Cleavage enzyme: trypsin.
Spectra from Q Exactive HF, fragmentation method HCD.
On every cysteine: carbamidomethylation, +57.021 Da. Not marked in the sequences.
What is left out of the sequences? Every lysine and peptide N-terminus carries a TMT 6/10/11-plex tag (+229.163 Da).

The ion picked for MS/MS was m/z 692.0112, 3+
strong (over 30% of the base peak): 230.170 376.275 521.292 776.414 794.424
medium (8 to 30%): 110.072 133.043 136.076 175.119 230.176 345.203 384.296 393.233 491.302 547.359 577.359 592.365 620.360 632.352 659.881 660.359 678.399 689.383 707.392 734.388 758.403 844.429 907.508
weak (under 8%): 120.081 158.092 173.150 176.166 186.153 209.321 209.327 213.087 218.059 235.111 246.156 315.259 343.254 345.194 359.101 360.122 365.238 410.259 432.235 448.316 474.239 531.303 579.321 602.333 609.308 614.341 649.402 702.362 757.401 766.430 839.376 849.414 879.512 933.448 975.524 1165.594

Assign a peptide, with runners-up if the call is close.
YQVSSLCGTDNEDK [0.99]

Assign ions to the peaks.
133.04 -> imm. C(cam), 136.08 -> imm. Y, 218.06 -> internal CG, 230.17 -> tag ion, 246.16 -> y2++, 365.24 -> a1, 376.28 -> y1, 393.23 -> b1, 491.30 -> y2, 521.29 -> b2, 592.37 -> a3, 602.33 -> y3-H2O, 620.36 -> b3, 689.38 -> b4-H2O, 707.39 -> b4, 734.39 -> y4, 766.43 -> a5, 776.41 -> b5-H2O, 794.42 -> b5, 849.41 -> y5, 879.51 -> a6, 907.51 -> b6

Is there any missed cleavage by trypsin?
There are none.